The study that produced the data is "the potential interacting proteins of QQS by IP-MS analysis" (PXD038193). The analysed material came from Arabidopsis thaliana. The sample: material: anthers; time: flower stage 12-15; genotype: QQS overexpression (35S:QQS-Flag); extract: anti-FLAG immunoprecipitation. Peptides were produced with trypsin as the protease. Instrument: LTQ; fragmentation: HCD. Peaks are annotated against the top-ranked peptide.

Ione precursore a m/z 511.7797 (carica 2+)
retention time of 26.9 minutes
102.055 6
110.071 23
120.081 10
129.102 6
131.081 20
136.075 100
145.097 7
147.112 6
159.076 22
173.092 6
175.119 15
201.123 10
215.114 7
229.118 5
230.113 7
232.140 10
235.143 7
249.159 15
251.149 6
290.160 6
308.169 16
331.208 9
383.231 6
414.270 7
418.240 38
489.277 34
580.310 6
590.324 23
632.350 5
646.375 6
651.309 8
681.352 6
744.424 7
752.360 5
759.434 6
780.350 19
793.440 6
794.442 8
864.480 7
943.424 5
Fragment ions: 136.075 [immonium Y] | 175.119 [y1] | 201.123 [a2] | 794.442 [y6] | 102.055 [a1] | 580.310 [y4] | 681.352 [y5] | 229.118 [b2]
Match: EVLTYIER - 0.95
Mods: none; Molecular formula: C46H75N11O15; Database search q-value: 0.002; Stretches of unproven order: E1-V2, Y5-E7